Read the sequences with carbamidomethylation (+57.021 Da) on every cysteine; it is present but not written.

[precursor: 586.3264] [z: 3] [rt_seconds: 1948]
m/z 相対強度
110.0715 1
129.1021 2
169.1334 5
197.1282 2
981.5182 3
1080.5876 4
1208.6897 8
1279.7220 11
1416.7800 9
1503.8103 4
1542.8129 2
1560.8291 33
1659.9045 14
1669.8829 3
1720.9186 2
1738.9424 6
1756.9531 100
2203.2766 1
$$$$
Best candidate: PVGSHAKVSSPQPRGPR
How sure: 99%
Mods: none
Elemental formula: C75H125N27O22
Precursor error: +4.6 ppm
Explained intensity: 93%
Bond coverage: 8 of 16
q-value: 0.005
Source protein: Gastric inhibitory polypeptide (GIP, P09681)
Position in protein: 35-51
Protein's organism: Homo sapiens
Observed mass: 1755.957 Da
Ions assigned: 110.0715 (immonium H); 169.1334 (a_2+); 197.1282 (b_2+); 981.5182 (y_9+); 1080.5876 (y_10+); 1208.6897 (y_11+); 1279.7220 (y_12+); 1416.7800 (y_13+); 1503.8103 (y_14+); 1542.8129 (y_15-H2O+); 1560.8291 (y_15+); 1659.9045 (y_16+); 1756.9531 (parent+)

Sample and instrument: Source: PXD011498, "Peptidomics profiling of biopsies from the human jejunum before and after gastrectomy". Organism of origin: Homo sapiens. Recorded for this sample: material: jejunum biopsy tissue; extract: peptides, guanidine HCl homogenate, acetonitrile precipitation, HLB solid phase extraction, reduced and alkylated. Enzyme field: none; sample not digested. The instrument used was Q Exactive.